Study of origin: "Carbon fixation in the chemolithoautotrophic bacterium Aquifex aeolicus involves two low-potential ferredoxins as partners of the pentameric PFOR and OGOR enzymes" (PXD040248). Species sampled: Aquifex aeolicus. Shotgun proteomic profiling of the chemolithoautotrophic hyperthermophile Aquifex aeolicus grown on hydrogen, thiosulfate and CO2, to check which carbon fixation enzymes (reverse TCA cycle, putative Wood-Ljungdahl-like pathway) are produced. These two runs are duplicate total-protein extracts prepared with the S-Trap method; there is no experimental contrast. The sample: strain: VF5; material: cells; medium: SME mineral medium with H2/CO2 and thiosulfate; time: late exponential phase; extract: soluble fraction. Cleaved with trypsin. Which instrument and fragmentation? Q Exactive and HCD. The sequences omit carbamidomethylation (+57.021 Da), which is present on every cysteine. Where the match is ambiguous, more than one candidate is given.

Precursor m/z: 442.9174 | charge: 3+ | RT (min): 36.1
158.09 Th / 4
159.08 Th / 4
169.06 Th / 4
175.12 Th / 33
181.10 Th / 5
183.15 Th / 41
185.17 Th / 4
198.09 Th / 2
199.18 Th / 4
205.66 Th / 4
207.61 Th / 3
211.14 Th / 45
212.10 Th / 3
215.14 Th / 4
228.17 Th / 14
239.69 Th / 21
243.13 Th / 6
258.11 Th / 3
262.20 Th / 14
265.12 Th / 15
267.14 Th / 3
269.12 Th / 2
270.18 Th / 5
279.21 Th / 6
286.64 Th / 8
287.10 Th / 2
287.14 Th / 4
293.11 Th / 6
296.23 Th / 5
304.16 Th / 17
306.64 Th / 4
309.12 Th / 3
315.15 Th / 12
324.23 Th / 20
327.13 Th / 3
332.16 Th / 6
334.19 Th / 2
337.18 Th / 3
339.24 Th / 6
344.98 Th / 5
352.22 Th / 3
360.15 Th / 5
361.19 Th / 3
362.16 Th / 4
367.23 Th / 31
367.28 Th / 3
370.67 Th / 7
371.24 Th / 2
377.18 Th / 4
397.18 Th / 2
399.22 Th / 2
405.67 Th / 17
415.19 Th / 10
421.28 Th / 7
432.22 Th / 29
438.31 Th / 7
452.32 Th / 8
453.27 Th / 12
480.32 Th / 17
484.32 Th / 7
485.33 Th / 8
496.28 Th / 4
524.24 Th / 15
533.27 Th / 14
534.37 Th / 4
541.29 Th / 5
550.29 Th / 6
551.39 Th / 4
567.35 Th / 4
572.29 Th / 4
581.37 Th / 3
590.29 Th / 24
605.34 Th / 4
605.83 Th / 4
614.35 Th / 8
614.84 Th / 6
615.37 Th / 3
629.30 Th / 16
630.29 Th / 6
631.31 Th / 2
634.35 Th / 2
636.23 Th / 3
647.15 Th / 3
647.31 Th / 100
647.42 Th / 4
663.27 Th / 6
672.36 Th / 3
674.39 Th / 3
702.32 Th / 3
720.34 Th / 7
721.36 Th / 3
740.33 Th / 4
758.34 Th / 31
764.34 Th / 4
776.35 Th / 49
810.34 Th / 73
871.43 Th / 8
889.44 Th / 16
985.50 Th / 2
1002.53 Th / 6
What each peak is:
175.12  y1
304.16  y2
432.22  y3
533.27  y4
267.14  y4^2
590.29  y5
647.31  y6
776.35  y7
889.44  y8
1002.53  y9
550.29  y10^2
228.17  b2
438.31  b4
551.39  b5
158.09  y1-NH3
287.14  y2-NH3
415.19  y3-NH3
207.61  y3-H2O^2
286.64  y5-H2O^2
629.30  y6-H2O
315.15  y6-H2O^2
758.34  y7-H2O
871.43  y8-H2O
985.50  y9-NH3
541.29  y10-H2O^2
605.83  y11-NH3^2
211.14  b2-NH3
421.28  b4-NH3
534.37  b5-NH3
159.08  int(GT)
215.14  int(IE-CO)
243.13  int(IE)
258.11  int(QE)
324.23  int(PLI)
339.24  int(KPL)
452.32  int(KPLI)
453.27  int(PLIE)
Rank 1: VKPLIEGGTQER (99%)
Elemental formula: C57H99N17O19; Mass error: +0.0 ppm; Protein: cysteine desulfurase (nifS2, O66947); Position in protein: 230-241; Species: Aquifex aeolicus; Order not shown by the fragments: V1-K2